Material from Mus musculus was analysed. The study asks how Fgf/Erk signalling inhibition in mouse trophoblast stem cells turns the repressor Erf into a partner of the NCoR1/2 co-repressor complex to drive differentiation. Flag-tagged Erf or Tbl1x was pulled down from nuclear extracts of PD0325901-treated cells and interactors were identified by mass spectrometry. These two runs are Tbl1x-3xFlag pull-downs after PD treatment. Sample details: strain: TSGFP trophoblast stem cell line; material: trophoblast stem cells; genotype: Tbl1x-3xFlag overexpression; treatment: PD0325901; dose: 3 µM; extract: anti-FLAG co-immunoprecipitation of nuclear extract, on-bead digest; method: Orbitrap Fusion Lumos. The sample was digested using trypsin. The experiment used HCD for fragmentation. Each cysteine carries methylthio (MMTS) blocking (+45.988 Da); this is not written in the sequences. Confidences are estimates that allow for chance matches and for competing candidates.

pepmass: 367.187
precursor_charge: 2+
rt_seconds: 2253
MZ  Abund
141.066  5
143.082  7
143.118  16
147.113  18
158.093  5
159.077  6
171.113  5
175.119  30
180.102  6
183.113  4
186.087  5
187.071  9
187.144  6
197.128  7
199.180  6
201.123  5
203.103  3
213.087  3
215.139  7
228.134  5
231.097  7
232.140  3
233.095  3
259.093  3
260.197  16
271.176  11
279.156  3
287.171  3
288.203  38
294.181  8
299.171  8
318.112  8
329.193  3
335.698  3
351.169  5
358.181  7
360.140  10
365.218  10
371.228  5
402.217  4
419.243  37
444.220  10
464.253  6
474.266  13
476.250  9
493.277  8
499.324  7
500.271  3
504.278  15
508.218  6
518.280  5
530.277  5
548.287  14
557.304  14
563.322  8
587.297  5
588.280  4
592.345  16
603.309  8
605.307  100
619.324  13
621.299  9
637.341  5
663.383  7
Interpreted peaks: 175.12 [y1]; 288.20 [y2]; 419.24 [y3]; 548.29 [y4]; 605.31 [y5]; 186.09 [b3]; 271.18 [y2-NH3]; 402.22 [y3-NH3]; 530.28 [y4-H2O]; 587.30 [y5-H2O]; 588.28 [y5-NH3]; 158.09 [a3]; 358.18 [prec-H2O²⁺]; 159.08 [int. GE-CO]; 187.07 [int. GE]; 318.11 [int. GEM]
ID: GAGEMLR (0.98)
Chemical formula: C29H52N10O10S
Monoisotopic mass: 732.3589 Da
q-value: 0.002
Order not shown by the fragments: G1-A2